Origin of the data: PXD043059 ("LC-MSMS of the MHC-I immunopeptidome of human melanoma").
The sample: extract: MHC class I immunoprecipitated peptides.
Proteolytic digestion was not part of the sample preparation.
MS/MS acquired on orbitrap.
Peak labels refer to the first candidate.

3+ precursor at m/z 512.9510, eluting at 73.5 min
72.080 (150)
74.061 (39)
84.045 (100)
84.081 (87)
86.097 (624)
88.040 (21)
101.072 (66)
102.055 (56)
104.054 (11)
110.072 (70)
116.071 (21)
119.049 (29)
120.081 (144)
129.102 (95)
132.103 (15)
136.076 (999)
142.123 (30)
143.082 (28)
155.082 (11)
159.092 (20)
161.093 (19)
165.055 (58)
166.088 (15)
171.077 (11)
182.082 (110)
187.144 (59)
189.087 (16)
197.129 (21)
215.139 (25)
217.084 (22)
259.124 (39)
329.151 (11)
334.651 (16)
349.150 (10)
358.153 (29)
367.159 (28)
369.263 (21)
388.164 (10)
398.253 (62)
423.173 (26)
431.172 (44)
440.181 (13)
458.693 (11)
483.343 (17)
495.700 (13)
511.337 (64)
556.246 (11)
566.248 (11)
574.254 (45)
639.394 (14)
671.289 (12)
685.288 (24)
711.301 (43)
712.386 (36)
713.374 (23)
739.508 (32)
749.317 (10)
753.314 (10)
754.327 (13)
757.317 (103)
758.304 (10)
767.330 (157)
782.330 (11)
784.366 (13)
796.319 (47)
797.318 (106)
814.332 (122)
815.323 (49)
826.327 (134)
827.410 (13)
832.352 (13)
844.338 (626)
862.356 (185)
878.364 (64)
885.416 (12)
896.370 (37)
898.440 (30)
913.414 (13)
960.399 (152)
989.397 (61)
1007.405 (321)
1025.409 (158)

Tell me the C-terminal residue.
Tyrosine, Y.

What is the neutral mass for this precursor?
A neutral mass of 1535.831 Da follows from (m/z − 1.00728) × 3.

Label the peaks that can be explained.
182.082 = y1 +Y, 329.151 = y2 +F, 712.386 = y6, 827.410 = y7 +D, 898.440 = y8 +A, 398.253 = b3 +RQI, 511.337 = b4 +L, 639.394 = b5 +Q, 483.343 = a4, 84.045 = Q-NH3 immonium, 86.097 = L/I immonium, 88.040 = D immonium, 101.072 = Q immonium, 120.081 = F immonium, 136.076 = Y immonium

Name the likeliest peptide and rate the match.
RQILQADGLRGFY (confident, 98%)

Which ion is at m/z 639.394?
m/z: 639.394 | Ion: b5 | Description: the first 5 residues (RQILQ), charge 1+

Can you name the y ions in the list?
y1, y2, y6, y7 and y8.

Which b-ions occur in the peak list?
b3, b4 and b5.

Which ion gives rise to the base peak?
The peak at m/z 136.076 belongs to Y immonium, i.e. the immonium ion of tyrosine.